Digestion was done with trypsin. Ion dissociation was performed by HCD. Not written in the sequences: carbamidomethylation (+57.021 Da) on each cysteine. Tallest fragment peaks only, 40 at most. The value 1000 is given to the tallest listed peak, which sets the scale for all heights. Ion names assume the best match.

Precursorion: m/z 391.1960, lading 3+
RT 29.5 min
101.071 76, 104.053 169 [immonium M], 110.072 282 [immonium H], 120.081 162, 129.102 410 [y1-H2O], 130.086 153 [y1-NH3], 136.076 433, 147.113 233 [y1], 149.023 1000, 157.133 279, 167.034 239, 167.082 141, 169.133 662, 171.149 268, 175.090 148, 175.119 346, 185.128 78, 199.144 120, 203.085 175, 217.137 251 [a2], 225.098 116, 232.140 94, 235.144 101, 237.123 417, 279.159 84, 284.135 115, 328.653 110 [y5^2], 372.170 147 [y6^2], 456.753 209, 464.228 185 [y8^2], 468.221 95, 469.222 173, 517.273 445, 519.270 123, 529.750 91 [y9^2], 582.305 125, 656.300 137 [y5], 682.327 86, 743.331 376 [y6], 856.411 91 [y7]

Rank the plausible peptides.
LMALSHENEK
Estimated confidence: 0.99

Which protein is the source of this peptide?
Optineurin (OPTN, Q96CV9), residues 97 to 106.

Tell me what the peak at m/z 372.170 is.
m/z 372.170 represents y6^2, namely the last 6 residues (SHENEK), charge 2+.

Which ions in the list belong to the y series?
y1, y5, y6, y7, y8 and y9.

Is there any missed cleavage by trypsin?
None.